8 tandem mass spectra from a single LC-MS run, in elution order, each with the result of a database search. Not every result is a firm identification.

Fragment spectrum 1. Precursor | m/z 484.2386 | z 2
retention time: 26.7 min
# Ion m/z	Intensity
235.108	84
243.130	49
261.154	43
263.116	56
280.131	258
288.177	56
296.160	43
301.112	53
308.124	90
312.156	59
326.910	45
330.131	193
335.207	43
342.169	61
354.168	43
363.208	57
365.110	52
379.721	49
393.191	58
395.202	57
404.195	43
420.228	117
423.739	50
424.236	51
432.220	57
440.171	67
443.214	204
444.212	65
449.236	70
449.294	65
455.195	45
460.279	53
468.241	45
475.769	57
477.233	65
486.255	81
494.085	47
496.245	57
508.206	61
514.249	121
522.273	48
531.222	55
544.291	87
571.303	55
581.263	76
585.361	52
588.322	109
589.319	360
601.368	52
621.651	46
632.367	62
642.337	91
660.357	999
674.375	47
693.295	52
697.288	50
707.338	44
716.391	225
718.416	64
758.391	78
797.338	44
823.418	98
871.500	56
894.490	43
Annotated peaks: {"280.13": "a2+", "308.12": "b2+", "330.13": "int(AEE)", "443.21": "int(AEEL)", "460.28": "y4+", "508.21": "b4+", "571.30": "y5-H2O+", "589.32": "y5+", "660.36": "y6+", "823.42": "y7+"}
Possible identities:
* (cam)-SYAEELAK 0.80

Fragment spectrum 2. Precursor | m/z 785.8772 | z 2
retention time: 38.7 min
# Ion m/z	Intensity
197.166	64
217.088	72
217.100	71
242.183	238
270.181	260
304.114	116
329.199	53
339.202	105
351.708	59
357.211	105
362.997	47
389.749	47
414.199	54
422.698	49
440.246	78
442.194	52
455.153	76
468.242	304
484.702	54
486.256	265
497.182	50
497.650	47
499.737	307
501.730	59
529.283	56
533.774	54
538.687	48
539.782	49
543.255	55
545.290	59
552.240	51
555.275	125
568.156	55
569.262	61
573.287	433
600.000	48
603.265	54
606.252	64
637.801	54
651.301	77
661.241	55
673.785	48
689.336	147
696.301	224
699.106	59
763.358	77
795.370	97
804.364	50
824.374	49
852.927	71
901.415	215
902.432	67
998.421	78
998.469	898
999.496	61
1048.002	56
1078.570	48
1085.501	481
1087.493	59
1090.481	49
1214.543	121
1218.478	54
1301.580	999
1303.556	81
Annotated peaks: {"242.18": "a2+", "270.18": "b2+", "304.11": "int(SES)", "339.20": "b3-H2O+", "357.21": "b3+", "468.24": "b4-H2O+", "486.26": "b4+", "499.74": "y8++", "543.26": "y9++", "545.29": "a5+", "555.28": "b5-H2O+", "573.29": "b5+", "689.34": "y5+", "804.36": "y6+", "901.42": "y7+", "998.47": "y8+", "1085.50": "y9+", "1214.54": "y10+", "1301.58": "y11+"}
Possible identities:
* (cam)-VISESPPDQWEAR 0.65

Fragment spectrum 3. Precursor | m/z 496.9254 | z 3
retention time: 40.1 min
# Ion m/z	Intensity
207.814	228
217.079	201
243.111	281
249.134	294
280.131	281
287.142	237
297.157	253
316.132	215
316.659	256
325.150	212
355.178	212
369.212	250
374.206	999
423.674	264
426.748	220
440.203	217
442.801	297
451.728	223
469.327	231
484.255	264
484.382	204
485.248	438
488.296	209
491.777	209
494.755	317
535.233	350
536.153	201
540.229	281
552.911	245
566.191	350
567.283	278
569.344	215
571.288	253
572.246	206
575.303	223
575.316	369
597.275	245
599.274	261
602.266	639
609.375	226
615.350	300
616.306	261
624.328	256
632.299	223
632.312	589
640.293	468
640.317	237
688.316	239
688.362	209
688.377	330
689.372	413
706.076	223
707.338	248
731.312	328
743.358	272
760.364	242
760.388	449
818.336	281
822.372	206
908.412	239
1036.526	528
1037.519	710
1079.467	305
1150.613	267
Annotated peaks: {"243.11": "b2+", "316.66": "y5++", "485.25": "y4+", "575.30": "y9++", "599.27": "b5-NH3+", "616.31": "b5+", "632.31": "y5+", "743.36": "y6-NH3+", "760.36": "y6+", "1036.53": "y8+"}
Possible identities:
* (cam)-GQPIYIQFSNHK 0.65

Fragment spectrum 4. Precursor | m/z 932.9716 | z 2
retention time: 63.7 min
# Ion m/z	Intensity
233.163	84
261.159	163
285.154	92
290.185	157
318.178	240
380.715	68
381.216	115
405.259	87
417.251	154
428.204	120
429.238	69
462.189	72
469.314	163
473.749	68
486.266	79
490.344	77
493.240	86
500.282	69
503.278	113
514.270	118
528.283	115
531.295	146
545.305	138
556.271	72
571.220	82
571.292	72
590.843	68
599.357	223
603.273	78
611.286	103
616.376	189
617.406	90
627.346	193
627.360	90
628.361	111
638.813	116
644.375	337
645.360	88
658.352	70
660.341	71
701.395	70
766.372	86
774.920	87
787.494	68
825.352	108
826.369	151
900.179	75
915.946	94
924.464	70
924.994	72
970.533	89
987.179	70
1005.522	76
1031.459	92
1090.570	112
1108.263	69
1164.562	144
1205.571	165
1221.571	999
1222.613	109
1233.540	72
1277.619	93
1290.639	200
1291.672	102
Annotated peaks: {"233.16": "a2+", "261.16": "b2+", "285.15": "int(GNL)", "417.25": "b4+", "514.27": "b5-NH3+", "531.30": "b5+", "611.29": "y10++", "627.35": "b6-NH3+", "644.38": "b6+", "825.35": "y6+", "924.46": "prec-NH3++", "1221.57": "y10+"}
Possible identities:
* LFVGNLPADITED(cam)EFK 0.10
* LFVGNLPADITEDE(cam)FK 0.10
* LFVGNLPADITE(cam)DEFK 0.10

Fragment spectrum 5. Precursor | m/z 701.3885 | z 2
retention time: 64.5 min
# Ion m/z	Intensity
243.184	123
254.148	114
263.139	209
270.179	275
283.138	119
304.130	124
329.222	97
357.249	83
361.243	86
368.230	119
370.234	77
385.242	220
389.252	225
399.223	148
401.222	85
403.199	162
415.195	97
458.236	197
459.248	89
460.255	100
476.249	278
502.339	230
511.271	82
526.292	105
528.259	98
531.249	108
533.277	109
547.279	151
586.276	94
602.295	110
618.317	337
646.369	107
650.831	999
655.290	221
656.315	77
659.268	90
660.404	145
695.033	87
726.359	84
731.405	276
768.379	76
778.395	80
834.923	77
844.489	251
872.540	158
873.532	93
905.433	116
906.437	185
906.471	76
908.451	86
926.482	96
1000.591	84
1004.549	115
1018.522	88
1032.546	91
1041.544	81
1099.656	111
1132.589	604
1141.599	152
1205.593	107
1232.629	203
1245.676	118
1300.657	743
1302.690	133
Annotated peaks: {"270.18": "b2+", "361.24": "y3+", "399.22": "b3+", "528.26": "b4+", "660.40": "y5+", "1041.54": "b8+", "1132.59": "y9+", "1245.68": "y10+"}
Possible identities:
* (cam)-VLEEVDWLITK 0.35

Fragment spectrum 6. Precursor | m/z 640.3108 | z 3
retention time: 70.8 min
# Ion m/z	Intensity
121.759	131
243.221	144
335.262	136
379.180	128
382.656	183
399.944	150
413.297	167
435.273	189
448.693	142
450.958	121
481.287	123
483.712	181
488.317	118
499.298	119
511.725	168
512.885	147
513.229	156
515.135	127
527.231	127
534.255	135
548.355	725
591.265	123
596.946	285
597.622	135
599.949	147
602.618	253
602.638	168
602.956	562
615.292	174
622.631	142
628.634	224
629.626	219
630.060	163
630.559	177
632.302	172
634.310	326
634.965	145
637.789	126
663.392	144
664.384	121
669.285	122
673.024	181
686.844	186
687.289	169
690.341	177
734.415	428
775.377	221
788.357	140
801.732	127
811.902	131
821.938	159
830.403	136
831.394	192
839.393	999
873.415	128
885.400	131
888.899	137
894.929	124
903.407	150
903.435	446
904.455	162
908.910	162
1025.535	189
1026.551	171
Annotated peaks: {"435.27": "y3+", "548.36": "y4+", "602.62": "y16+++", "634.31": "prec-H2O+++", "663.39": "y5+", "734.42": "y6+", "830.40": "y15-H2O++", "839.39": "y15++", "903.44": "y16++", "1025.54": "y9+"}
Possible identities:
* IQEGVESLAGYADIFLR + a calcium ion in place of two protons (+37.947 Da) (site open) 0.40

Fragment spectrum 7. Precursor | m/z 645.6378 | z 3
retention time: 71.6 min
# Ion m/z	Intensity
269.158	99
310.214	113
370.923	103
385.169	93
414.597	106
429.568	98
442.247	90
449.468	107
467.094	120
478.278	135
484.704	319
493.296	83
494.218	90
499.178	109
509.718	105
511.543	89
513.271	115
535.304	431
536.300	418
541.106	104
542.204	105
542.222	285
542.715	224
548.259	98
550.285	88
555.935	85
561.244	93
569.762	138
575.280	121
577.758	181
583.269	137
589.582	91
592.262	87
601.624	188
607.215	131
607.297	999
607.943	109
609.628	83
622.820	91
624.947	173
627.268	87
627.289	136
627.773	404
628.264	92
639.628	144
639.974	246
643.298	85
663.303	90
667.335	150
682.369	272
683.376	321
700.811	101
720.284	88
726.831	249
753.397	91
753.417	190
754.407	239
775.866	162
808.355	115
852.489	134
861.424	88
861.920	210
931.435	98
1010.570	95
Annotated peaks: {"385.17": "b4+", "478.28": "y4+", "535.30": "y5+", "607.30": "y17+++", "639.63": "prec-H2O+++", "639.97": "prec-NH3+++", "682.37": "y6+", "753.40": "y7+", "775.87": "y14++", "852.49": "y8+", "861.92": "y16++"}
Possible identities:
* DPTAVIFGEDVAFGGVFR + a calcium ion in place of two protons (+37.947 Da) (site open) 0.40

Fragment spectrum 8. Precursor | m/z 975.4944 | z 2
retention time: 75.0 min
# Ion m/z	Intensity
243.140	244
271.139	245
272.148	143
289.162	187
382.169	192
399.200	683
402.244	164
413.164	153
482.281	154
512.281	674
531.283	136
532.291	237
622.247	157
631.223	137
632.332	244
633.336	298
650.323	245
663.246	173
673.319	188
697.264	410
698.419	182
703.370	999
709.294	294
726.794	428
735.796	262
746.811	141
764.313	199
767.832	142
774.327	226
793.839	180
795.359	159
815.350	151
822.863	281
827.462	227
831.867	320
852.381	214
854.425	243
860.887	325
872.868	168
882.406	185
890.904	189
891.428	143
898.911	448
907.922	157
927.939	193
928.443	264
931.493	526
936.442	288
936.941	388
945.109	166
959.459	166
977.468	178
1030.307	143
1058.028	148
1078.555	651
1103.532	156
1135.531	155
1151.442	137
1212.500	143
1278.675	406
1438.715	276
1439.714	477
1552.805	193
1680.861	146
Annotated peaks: {"243.14": "a2+", "271.14": "b2+", "289.16": "y2+", "382.17": "b3-NH3+", "399.20": "b3+", "402.24": "y3+", "512.28": "b4+", "531.28": "y4+", "632.33": "y5+", "703.37": "y6+", "854.43": "b7-H2O+", "931.49": "y8+", "1078.56": "y9+", "1278.68": "y11+", "1438.72": "y12+", "1439.71": "y12+ M+1"}
Possible identities:
* (cam)-NVQIC(cam)SIFDIATELNR 0.70

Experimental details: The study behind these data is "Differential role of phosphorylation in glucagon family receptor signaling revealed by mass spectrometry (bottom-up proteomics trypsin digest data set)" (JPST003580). Sample from Homo sapiens. Experimental condition: strain: FreeStyle 293-F; material: cells; treatment: biotinylated GCGR agonist; dose: 1 µM; time: 10 min. Protease used: trypsin.